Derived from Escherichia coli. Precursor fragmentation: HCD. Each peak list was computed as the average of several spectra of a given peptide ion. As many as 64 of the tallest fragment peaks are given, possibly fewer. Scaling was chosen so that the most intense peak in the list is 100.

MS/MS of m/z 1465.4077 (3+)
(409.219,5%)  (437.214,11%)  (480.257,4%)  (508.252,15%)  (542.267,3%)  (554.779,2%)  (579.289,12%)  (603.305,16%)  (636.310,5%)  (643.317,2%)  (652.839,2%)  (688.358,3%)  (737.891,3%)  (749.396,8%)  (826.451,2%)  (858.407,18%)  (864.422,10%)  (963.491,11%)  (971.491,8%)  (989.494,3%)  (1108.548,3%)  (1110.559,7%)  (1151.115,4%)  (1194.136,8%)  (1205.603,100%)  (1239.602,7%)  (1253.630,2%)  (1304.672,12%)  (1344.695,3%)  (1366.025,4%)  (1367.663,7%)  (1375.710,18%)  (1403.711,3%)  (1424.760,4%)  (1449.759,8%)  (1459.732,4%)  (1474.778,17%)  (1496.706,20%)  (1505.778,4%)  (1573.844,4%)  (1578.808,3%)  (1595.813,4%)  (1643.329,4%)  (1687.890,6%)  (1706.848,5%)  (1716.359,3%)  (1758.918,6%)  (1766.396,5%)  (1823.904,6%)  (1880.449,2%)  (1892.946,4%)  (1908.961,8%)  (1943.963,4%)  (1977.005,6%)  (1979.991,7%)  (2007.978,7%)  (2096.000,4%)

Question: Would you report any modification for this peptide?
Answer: No modification to report.

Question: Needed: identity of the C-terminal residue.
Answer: Arginine (R)

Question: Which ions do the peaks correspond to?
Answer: {"409.219": "a(4)", "437.214": "b(4)", "480.257": "a(5)", "508.252": "b(5)", "542.267": "y(4)", "554.779": "y(10)^2", "579.289": "b(6)", "603.305": "y(11)^2", "636.310": "b(7)", "643.317": "y(5)", "652.839": "y(12)^2", "688.358": "y(13)^2", "737.891": "y(14)^2", "749.396": "b(8)", "858.407": "y(8)", "864.422": "b(9)", "963.491": "b(10)", "971.491": "y(9)", "1108.548": "y(10)", "1110.559": "b(11)", "1194.136": "y(23)^2", "1205.603": "y(11)", "1239.602": "b(12)", "1304.672": "y(12)", "1344.695": "y(26)^2", "1367.663": "b(13)", "1375.710": "y(13)", "1449.759": "y(28)^2", "1459.732": "parent-17^3", "1474.778": "y(14)", "1496.706": "b(14)", "1505.778": "y(29)-17^2", "1573.844": "y(15)", "1687.890": "y(16)", "1706.848": "b(16)", "1716.359": "y(32)^2", "1758.918": "y(17)", "1892.946": "b(18)", "1977.005": "y(19)", "1979.991": "a(19)", "2007.978": "b(19)"}

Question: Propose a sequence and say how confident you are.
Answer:
1) GEIHAAGLDVFEQEPLSVDSPLLSMANVVAVPHIGSATHETR, 99%

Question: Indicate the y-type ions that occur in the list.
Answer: y4, y5, y8, y9, y10, y11, y12, y13, y14, y15, y16, y17, y19, y23, y26, y28 and y32.